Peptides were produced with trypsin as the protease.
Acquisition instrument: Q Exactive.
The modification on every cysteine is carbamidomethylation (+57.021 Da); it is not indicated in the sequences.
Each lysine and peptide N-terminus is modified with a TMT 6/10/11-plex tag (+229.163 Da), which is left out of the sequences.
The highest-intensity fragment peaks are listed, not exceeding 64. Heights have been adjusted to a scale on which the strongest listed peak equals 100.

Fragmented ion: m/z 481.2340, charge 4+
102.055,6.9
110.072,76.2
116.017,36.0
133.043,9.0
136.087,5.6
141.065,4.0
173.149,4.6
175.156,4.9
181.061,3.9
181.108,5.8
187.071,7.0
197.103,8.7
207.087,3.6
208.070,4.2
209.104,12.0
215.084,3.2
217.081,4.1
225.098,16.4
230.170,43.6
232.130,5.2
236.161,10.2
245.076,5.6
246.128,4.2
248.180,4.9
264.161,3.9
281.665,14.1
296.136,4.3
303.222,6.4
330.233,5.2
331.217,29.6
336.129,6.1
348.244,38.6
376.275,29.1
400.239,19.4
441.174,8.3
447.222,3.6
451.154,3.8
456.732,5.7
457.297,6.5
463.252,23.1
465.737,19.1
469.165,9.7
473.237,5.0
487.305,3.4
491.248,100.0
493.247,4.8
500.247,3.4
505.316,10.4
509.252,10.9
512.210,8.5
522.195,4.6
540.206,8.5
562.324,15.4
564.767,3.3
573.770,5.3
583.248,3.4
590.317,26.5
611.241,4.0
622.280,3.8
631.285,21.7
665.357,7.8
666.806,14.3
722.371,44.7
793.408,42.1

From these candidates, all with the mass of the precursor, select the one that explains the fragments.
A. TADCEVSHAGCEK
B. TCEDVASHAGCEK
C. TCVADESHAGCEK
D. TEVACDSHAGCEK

C, peptide TCVADESHAGCEK. Per candidate, the matched b and y ions number 8 for A, 9 for B, 12 for C and 8 for D.

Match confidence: almost certain, 99%
Marked peaks: 491.25 [b2], 110.07 [immonium H], 722.37 [y4], 230.17 [cleaved tag], 793.41 [y5], 331.22 [b1], 376.28 [y1], 590.32 [b3], 463.25 [a2], 631.29 [y9 2+], 465.74 [y6 2+], 225.10 [internal-SH], 562.32 [a3], 666.81 [y10 2+], 209.10 [internal-HA], 509.25 [y7 2+], 505.32 [y2], 469.17 [internal-DESH], 133.04 [immonium C(cam)], 197.10 [internal-SH-CO], 187.07 [internal-AD], 102.06 [immonium E], 303.22 [a1], 181.11 [internal-HA-CO], 456.73 [y6-H2O 2+], 245.08 [internal-DE], 573.77 [y8 2+], 473.24 [b2-H2O], 296.14 [internal-SHA], 217.08 [internal-ES], 622.28 [y9-H2O 2+], 207.09 [internal-SH-H2O], 487.31 [y2-H2O], 500.25 [y7-H2O 2+], 564.77 [y8-H2O 2+]